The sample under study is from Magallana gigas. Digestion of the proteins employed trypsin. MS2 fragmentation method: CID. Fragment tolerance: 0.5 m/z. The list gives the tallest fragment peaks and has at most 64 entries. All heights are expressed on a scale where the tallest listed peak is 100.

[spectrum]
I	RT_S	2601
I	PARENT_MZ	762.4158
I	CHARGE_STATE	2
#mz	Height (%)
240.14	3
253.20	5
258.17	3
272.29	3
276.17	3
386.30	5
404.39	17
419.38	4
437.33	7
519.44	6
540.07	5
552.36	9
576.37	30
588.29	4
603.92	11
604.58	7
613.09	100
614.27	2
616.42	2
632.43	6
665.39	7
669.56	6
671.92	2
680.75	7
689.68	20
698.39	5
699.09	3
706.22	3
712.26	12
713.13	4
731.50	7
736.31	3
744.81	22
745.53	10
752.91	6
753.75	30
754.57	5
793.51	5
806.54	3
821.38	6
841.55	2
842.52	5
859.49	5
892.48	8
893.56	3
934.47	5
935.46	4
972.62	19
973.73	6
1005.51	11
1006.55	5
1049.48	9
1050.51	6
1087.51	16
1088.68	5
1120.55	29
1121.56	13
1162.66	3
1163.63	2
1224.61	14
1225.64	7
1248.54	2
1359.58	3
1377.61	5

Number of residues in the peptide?
Peptide length = 12 residues.

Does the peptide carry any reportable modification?
None.

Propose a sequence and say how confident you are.
WIHDLQVIDKEK (confidence 99%)

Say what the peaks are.
258.17 y2-H2O; 272.29 a2; 276.17 y2; 386.30 y3-H2O; 404.39 y3; 419.38 b3-H2O; 437.33 b3; 519.44 y4; 552.36 b4; 603.92 y10-H2O²⁺; 613.09 y10²⁺; 632.43 y5; 665.39 b5; 669.56 y11²⁺; 689.68 b11²⁺; 731.50 y6; 753.75 prec-H2O²⁺; 793.51 b6; 841.55 y7-H2O; 842.52 y7-NH3; 859.49 y7; 892.48 b7; 893.56 b7+i; 972.62 y8; 973.73 y8+i; 1005.51 b8; 1006.55 b8+i; 1087.51 y9; 1088.68 y9+i; 1120.55 b9; 1121.56 b9+i; 1224.61 y10; 1225.64 y10+i; 1248.54 b10; 1377.61 b11

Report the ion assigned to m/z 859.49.
The peak at m/z 859.49 is the ion y7, which here means the last 7 residues (QVIDKEK), charge 1+.